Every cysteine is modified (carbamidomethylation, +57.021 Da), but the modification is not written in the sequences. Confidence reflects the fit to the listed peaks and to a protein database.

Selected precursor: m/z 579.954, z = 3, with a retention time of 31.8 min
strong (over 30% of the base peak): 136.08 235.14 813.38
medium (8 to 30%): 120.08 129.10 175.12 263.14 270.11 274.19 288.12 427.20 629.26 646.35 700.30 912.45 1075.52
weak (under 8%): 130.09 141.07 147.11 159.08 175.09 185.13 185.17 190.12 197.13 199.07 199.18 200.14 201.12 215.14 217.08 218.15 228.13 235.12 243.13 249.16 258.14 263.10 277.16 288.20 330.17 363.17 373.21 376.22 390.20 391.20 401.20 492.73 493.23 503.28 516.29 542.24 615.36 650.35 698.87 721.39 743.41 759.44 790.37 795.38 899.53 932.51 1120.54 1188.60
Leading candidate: YVASEIYVLASDHDR (confidence 99%)
Modified residues: none; Matched intensity: 74%; Backbone bonds with an ion: 9 of 14; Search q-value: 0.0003; Protein match: Histidine acid phosphatase (M513_04754, A0A085MB15); Observed mass: 1736.840 Da; Residues whose order the peaks leave open: Y1-V2, A3-E5, S11-D12, H13-D14
Peak identities: 136.08 -> immonium Y; 235.14 -> a2; 813.38 -> y7; 700.30 -> y6; 1075.52 -> y9; 427.20 -> y3; 912.45 -> y8; 175.12 -> y1; 270.11 -> int(ASE-H2O); 263.14 -> b2; 629.26 -> y5; 288.12 -> int(ASE); 249.16 -> int(IY-CO); 215.14 -> int(EI-CO); 401.20 -> int(ASEI); 277.16 -> int(IY); 141.07 -> int(AS-H2O); 217.08 -> int(SE); 330.17 -> int(SEI); 159.08 -> int(AS); 493.23 -> int(SEIY); 1188.60 -> y10; 243.13 -> int(EI); 263.10 -> y4-NH3 2+; 376.22 -> int(IYV); 199.07 -> int(SE-H2O); 258.14 -> int(VAS); 185.13 -> int(LA); 795.38 -> y7-H2O

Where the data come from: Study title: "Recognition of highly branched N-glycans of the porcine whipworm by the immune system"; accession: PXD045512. Sample: Trichuris suis. Digested with trypsin. Instrument: Q Exactive.